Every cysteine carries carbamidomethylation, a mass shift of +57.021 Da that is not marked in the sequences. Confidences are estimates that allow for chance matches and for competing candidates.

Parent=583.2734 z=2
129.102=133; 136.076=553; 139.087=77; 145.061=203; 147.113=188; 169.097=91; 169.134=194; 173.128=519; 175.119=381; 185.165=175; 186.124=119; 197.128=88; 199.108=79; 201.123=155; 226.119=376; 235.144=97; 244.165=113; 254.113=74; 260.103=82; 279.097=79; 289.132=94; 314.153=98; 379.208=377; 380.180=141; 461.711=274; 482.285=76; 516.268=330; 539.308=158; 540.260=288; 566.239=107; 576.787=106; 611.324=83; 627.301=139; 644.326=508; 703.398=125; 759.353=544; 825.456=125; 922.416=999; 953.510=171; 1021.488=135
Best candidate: [Carbamyl]-TVYDQHGFR - very strong, 99%
Error: +0.9 ppm; Share of listed intensity explained: 59%; Bond coverage: 7 of 8; Order not fixed by the main ion series: G7-F8
Peak labels: 175.119 is y_1 | 379.208 is y_3 | 516.268 is y_4 | 644.326 is y_5 | 759.353 is y_6 | 380.180 is y_6^2+ | 922.416 is y_7 | 461.711 is y_7^2+ | 1021.488 is y_8 | 145.061 is b_1 | 627.301 is y_5-NH3 | 314.153 is y_5-NH3^2+ | 226.119 is b_2-H2O | 279.097 is YD internal | 136.076 is imm Y

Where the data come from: Species sampled: Homo sapiens. Experimental condition: clinical group: histologically normal; time: adult; material: monocytes; extract: basic reversed-phase peptide fractionation; method: basic reversed-phase fractionation, LTQ Orbitrap Elite; fraction: 22. Fragmentation was done with HCD.